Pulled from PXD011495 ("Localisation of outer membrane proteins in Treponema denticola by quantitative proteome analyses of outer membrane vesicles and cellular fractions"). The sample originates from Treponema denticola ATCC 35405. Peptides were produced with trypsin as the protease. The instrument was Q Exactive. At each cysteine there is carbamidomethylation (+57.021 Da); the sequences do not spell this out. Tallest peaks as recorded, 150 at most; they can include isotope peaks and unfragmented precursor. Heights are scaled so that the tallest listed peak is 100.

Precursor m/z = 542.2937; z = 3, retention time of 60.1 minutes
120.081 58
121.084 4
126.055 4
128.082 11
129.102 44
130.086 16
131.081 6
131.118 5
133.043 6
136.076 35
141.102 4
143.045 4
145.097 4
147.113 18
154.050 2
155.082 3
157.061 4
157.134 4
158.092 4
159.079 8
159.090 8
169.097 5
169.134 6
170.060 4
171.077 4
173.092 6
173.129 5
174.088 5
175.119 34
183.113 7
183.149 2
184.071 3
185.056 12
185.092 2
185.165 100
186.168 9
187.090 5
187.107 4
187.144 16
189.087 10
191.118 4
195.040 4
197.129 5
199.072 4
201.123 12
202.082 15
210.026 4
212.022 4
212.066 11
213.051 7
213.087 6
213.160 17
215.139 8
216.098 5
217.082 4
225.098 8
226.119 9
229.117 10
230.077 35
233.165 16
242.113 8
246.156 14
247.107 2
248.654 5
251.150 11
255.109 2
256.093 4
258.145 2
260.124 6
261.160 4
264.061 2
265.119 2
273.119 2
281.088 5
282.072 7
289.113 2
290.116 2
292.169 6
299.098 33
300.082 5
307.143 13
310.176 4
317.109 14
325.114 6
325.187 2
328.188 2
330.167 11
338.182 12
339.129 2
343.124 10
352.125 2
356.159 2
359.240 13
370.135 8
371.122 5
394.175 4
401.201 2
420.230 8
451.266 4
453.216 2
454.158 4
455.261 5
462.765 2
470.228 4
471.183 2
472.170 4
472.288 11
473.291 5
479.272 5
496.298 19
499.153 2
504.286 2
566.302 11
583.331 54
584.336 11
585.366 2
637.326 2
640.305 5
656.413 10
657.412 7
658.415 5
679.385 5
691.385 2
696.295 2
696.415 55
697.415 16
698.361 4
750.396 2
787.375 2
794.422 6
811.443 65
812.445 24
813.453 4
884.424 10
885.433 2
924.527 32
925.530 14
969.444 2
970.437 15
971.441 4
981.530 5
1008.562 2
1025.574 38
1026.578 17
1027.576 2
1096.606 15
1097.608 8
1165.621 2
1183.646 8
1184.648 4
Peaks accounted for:
  175.119 y1 +R
  246.156 y2 +A
  359.240 y3 +L
  496.298 y4 +H
  248.654 y4(2+)
  583.331 y5 +S
  292.169 y5(2+)
  696.415 y6 +I
  811.443 y7 +D
  924.527 y8 +L
  462.765 y8(2+)
  1025.574 y9 +T
  1096.606 y10 +A
  1183.646 y11 +S
  213.160 b2 +VI
  328.188 b3 +D
  158.092 y1-17
  479.272 y4-17
  566.302 y5-17
  679.385 y6-17
  794.422 y7-17
  504.286 y9-18(2+)
  310.176 b3-18
  185.165 a2
  145.097 int. AT-28
  155.082 int. AT-18
  173.092 int. AT
  173.129 int. IS-28
  174.088 int. NS-28
  183.113 int. IS-18
  184.071 int. NS-18
  187.144 int. TL-28
  197.129 int. TL-18
  201.123 int. IS
  202.082 int. NS
  215.139 int. TL
  225.098 int. SH
  229.117 int. ID
  230.077 int. DN
  242.113 int. SAT-18
  251.150 int. HL
  255.109 int. NSA-18
  260.124 int. SAT
  273.119 int. NSA
  299.098 int. DNS-18
  317.109 int. DNS
  330.167 int. TLD
  338.182 int. ISH
  401.201 int. ATLD
  451.266 int. ISHL
  186.168 a2 13C
  584.336 y5 13C
  697.415 y6 13C
  812.445 y7 13C
  813.453 y7 13C2
  925.530 y8 13C
  1026.578 y9 13C
  1027.576 y9 13C2
  1097.608 y10 13C
  1184.648 y11 13C
Putative IDs:
1. VIDNSATLDISHLAR (near certain, 99%)
Error: +0.8 ppm
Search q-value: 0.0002
Protein: DNA polymerase III subunit alpha (dnaE, Q73IZ1)
Order not shown by the fragments: V1-I2